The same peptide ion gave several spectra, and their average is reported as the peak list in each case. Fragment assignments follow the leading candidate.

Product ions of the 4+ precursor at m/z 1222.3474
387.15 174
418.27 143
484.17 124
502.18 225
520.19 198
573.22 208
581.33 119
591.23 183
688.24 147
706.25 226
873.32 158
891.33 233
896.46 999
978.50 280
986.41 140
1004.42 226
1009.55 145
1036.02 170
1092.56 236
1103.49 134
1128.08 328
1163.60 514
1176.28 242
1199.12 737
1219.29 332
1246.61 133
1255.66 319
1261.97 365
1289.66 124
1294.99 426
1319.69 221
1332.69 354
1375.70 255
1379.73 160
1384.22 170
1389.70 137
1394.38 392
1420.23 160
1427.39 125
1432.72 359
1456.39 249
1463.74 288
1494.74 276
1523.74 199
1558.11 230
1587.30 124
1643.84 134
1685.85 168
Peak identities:
y4: 418.27
y5 +Y: 581.33
y8 +PSM: 896.46
y9 +I: 1009.55
y12 +IEQ: 1379.73
y13 +D: 1494.74
y17++: 978.50
y18++ +D: 1036.02
y19++ +L: 1092.56
y20++ +A: 1128.08
y21++ +A: 1163.60
y22++ +A: 1199.12
y23++ +L: 1255.66
y24++ +Q: 1319.69
y25++ +E: 1384.22
y29++: 1587.30
y34+++: 1261.97
y35+++ +V: 1294.99
y36+++ +I: 1332.69
y38+++ +GQ: 1394.38
y39+++ +D: 1432.72
y40+++ +A: 1456.39
y42+++ +SD: 1523.74
b5: 520.19
b6 +A: 591.23
b7 +D: 706.25
b9 +GQ: 891.33
b10 +I: 1004.42
b11 +V: 1103.49
y25-NH3++: 1375.70
b4-H2O: 387.15
b5-H2O: 502.18
b6-H2O: 573.22
b7-H2O: 688.24
b9-H2O: 873.32
b10-H2O: 986.41
Ranked matches:
1) TDTSDADGQIVEERPVTFSAEQLAAALDTFRGDIEQIPSMYSALK (confident, 99%)
Bonds covered: 23 of 44 | Protein: tRNA pseudouridine synthase B (truB, P60340) | Order not shown by the fragments: T1-T3, S4-D5, G8-Q9, E12-V16, T17-A20, T29-G32, I34-Q36, P38-M40, S42-K45

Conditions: Species of origin: Escherichia coli. Frag. method: HCD.